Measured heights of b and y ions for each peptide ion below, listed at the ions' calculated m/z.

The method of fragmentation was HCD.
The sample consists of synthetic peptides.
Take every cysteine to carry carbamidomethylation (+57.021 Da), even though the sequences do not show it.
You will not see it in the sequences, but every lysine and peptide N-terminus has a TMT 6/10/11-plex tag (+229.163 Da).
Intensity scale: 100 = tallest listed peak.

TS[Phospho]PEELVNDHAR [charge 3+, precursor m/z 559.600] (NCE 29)
175.119 <23> y1
192.111 <6> y3++
246.156 <9> y2
249.625 <5> y4++
306.646 <16> y5++
331.218 <5> b1
356.180 <25> y6++
383.215 <48> y3
412.722 <16> y7++
477.244 <3> y8++
498.216 <35> b2
590.291 <4> y10++
595.269 <9> b3
612.285 <100> y5
711.353 <53> y6
724.312 <30> b4
824.437 <21> y7
853.354 <62> b5
953.480 <10> y8
966.438 <21> b6
1065.507 <3> b7

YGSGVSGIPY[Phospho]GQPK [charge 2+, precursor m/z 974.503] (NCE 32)
376.276 <8> y1
393.234 <18> b1
450.255 <9> b2
473.328 <100> y2
537.287 <8> b3
594.308 <11> b4
601.387 <4> y3
658.409 <14> y4
693.377 <23> b5
780.409 <12> b6
837.430 <30> b7
901.438 <4> y5
950.514 <89> b8
998.491 <79> y6
1111.575 <3> y7
1168.596 <8> y8
1255.629 <10> y9
1290.597 <3> b10
1347.618 <2> b11
1411.718 <3> y11
1475.677 <14> b12
1498.750 <2> y12
1555.772 <5> y13

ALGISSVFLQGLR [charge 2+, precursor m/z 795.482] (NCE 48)
175.119 <55> y1
288.203 <7> y2
301.207 <100> b1
345.224 <11> y3
414.291 <34> b2
471.313 <66> b3
473.283 <8> y4
584.397 <25> b4
586.367 <6> y5
671.429 <23> b5
733.436 <5> y6
758.461 <34> b6
832.504 <3> y7
857.529 <13> b7
919.536 <3> y8
1004.598 <7> b8
1006.568 <5> y9
1119.652 <2> y10
1176.674 <5> y11
1289.758 <3> y12

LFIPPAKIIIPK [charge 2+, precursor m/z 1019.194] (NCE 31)
343.254 <14> b1
376.276 <4> y1
473.328 <68> y2
490.323 <40> b2
586.413 <8> y3
603.407 <100> b3
699.497 <6> y4
717.994 <82> y9++
726.491 <11> b9++
774.536 <3> y10++
783.033 <37> b10++
848.070 <3> y11++
1225.807 <4> b7
1337.928 <6> y8
1434.981 <75> y9
1451.975 <11> b9
1548.065 <4> y10
1565.059 <22> b10